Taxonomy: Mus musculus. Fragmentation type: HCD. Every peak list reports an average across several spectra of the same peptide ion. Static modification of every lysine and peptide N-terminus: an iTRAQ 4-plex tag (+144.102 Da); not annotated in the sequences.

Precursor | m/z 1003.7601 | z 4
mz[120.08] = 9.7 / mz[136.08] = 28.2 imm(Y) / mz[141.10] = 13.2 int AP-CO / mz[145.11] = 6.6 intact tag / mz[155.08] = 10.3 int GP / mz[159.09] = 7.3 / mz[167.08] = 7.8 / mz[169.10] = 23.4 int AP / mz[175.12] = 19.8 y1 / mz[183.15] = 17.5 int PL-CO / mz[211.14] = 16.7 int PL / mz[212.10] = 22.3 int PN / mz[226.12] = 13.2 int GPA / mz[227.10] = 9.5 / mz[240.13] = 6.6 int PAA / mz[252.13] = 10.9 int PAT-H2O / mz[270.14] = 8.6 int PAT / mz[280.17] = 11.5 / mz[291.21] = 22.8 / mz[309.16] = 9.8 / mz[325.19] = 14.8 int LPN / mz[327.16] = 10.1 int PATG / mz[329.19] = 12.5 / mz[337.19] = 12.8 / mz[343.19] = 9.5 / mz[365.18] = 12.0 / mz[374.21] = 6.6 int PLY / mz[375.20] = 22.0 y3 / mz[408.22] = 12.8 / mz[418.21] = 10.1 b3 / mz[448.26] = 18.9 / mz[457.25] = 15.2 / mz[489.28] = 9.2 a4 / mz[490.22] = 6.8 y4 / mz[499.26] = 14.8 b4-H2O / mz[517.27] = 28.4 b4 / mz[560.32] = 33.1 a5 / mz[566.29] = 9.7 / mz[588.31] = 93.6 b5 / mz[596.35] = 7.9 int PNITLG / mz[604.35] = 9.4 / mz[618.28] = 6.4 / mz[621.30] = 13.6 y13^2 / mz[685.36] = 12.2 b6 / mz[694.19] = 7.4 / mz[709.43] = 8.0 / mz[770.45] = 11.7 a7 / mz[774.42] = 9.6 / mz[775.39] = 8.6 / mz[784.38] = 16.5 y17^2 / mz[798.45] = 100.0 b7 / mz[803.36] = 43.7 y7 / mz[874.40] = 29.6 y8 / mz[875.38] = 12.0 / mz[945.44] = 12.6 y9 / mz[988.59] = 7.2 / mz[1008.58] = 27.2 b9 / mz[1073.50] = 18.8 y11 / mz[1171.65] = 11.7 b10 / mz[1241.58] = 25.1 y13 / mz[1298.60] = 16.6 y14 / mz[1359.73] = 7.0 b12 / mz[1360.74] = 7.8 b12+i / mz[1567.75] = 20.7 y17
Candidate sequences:
1) EGSVAPLPLYTSPS[Phospho]LPNITLGLPATGPAAGAAGQQDAER | 45%
2) EGSVAPLPLYTS[Phospho]PSLPNITLGLPATGPAAGAAGQQDAER | 35%
3) EGSVAPLPLYTSPSLPNIT[Phospho]LGLPATGPAAGAAGQQDAER | 15%
Protein's organism: Mus musculus